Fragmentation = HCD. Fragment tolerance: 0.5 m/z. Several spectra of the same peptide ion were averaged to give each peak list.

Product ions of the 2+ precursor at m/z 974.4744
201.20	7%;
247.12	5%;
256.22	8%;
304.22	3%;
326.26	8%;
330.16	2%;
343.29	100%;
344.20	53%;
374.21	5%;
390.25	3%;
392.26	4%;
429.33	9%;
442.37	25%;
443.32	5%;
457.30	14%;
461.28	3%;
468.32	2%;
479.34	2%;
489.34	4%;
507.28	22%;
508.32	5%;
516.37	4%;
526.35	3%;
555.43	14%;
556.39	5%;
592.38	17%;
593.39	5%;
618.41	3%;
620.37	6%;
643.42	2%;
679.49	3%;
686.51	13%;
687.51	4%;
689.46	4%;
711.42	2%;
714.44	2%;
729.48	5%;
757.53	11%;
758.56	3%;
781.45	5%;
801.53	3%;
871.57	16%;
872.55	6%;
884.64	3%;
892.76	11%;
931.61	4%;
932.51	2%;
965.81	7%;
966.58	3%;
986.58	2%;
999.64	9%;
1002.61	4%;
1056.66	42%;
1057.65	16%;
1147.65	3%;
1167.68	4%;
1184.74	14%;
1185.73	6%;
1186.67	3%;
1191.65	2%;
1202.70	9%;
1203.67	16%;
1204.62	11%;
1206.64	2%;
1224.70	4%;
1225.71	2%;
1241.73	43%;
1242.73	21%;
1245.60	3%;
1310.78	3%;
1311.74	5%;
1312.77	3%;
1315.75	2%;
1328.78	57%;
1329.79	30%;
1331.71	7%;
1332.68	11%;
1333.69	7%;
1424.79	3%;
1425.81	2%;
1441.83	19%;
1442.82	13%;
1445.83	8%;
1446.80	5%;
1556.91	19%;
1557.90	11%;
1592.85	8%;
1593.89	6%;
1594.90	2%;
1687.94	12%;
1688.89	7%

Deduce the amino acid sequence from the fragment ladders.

The precursor at m/z 974.4744 with charge 2+ has a neutral mass of 1946.934 Da.

y ladder (C-terminus first), start = water + proton (19.018):
y(n) 343.29: +324.27 = a gap, left open
y(n) 442.37: +99.08 = V
y(n) 555.43: +113.06 = L/I
y(n) 686.51: +131.08 = M
y(n) 757.53: +71.02 = A
y(n) 871.57: +114.04 = N
y(n) 999.64: +128.07 = K/Q
y(n) 1056.66: +57.02 = G
y(n) 1184.74: +128.08 = K/Q
y(n) 1241.73: +56.99 = G
y(n) 1328.78: +87.05 = S
y(n) 1441.83: +113.05 = L/I
y(n) 1556.91: +115.08 = D
y(n) 1687.94: +131.03 = M
From the final y ion to the whole peptide (MH+): 260.00 = a gap consistent with E + M, or F + L/I, or L/I + M(+15.99), or P + Y

b fragments, read from the N-terminus, starting with one proton (1.007):
b(n) 392.26: +391.25 = a gap, left open
b(n) 507.28: +115.02 = D
b(n) 620.37: +113.09 = L/I
b(n) 1191.65: +571.28 = a gap, left open

These singly charged ions give only part of the sequence: <gap 260.00>MDLSG(K/Q)G(K/Q)NAMLV<gap 324.27>. L is written for L/I.

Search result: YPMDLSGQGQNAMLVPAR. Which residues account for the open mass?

Gap 260.00 -> YP (260.116)
Gap 324.27 -> PAR (324.191)
The peptide's calculated mass is 1946.934 Da.

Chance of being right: 0.99
Fragment ions: y3 (343.29); y4 (442.37); y5 (555.43); y6 (686.51); y7 (757.53); y8 (871.57); y9 (999.64); y10 (1056.66); y11 (1184.74); y12 (1241.73); y13 (1328.78); y14 (1441.83); y15 (1556.91); y16 (1687.94); b3 (392.26); b4 (507.28); b5 (620.37); b11 (1191.65); y3-NH3 (326.26); y11-NH3 (1167.68); y12-NH3 (1224.70); y13-H2O (1310.78); y13-NH3 (1311.74); y14-NH3 (1424.79); b3-H2O (374.21); b4-H2O (489.34); b6-H2O (689.46); b9-H2O (931.61); b12-NH3 (1245.60); a4 (479.34); a5 (592.38); a6 (679.49); y4 M+1 (443.32); b4 M+1 (508.32); y5 M+1 (556.39); y6 M+1 (687.51); y7 M+1 (758.56); y8 M+1 (872.55); y10 M+1 (1057.65); y11 M+1 (1185.73); y12-NH3 M+1 (1225.71); y12 M+1 (1242.73); y13-NH3 M+1 (1312.77); y13 M+1 (1329.79); y14-NH3 M+1 (1425.81); y14 M+1 (1442.82); y15 M+1 (1557.90); y16 M+1 (1688.89)